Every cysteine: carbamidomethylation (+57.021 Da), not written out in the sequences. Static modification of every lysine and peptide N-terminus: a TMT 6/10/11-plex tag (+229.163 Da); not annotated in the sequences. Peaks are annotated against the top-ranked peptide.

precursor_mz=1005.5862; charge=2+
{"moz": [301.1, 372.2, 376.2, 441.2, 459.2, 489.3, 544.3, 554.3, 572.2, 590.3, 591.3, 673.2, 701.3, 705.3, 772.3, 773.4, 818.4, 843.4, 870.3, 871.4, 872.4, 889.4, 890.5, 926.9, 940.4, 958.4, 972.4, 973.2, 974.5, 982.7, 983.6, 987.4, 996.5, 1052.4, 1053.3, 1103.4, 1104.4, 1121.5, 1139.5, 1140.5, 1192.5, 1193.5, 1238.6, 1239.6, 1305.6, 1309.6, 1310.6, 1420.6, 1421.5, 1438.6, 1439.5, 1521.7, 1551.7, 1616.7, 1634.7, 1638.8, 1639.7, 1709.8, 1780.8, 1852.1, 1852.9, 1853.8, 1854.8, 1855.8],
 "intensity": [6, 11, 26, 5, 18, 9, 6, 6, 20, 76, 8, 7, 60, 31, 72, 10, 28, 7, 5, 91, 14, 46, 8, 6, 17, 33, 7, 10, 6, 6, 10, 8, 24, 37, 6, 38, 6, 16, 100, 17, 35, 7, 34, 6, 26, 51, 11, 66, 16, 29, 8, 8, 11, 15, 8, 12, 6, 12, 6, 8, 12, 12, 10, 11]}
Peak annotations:
376.2,y1
489.3,y2
590.3,y3
705.3,y4
818.4,y5
889.4,y6
1052.4,y7
1139.5,y8
1238.6,y9
1309.6,y10
1438.6,y11
1551.7,y12
1638.8,y13
1709.8,y14
301.1,b1
372.2,b2
459.2,b3
572.2,b4
701.3,b5
772.3,b6
871.4,b7
958.4,b8
1121.5,b9
1192.5,b10
1305.6,b11
1420.6,b12
1521.7,b13
1634.7,b14
441.2,b3-H2O
554.3,b4-H2O
940.4,b8-H2O
1103.4,b9-H2O
1616.7,b14-H2O
544.3,a4
673.2,a5
843.4,a7
996.5,p-H2O++
591.3,y3 13C
773.4,b6 13C
890.5,y6 13C
1053.3,y7 13C
1104.4,b9-H2O 13C
1140.5,y8 13C
1193.5,b10 13C
1239.6,y9 13C
1310.6,y10 13C
1421.5,b12 13C
1439.5,y11 13C
1639.7,y13 13C
Top hit: AASLEAVSYAIDTLK (prob. 99%)
Modified residues: only the fixed ones
Error: +6.4 ppm
Intensity explained: 90%
Backbone bonds with an ion: 14 of 14
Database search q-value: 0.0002
Taxon: Homo sapiens
Neutral mass: 2009.158 Da

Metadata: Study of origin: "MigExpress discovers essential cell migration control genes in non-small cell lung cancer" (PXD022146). The sample analysed here came from Homo sapiens. The peptides result from digestion with trypsin. MS/MS on Orbitrap Fusion Lumos, fragmentation by CID. Fragment masses are of low resolution, good to about 0.5 m/z.